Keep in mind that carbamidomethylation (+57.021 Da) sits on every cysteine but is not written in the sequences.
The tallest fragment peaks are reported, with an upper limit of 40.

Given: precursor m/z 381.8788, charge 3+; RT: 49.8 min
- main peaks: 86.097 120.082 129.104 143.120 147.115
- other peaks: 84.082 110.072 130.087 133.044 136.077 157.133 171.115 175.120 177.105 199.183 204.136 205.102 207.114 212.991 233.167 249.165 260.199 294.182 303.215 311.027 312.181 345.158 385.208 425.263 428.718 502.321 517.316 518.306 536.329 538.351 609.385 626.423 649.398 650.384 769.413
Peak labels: 86.10 = imm L/I, 110.07 = imm H, 120.08 = imm F, 133.04 = imm C(cam), 143.12 = a2, 171.12 = b2, 175.12 = y1, 312.18 = y2, 385.21 = y6^2+, 425.26 = y3, 538.35 = y4, 609.39 = y5, 769.41 = y6
Top candidate: GLGFCALIHR 0.99
Modified residues: only the fixed ones | Monoisotopic mass: 1142.6019 Da | Precursor error: +11.1 ppm | Matched intensity: 53% | Bonds covered: 7 of 9 | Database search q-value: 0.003 | Neutral mass: 1142.615 Da

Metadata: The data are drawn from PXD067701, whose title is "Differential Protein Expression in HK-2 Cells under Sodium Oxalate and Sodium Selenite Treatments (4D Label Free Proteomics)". The sample analysed here came from Homo sapiens. Proteins were digested with trypsin. Run on Q Exactive, fragmented with HCD.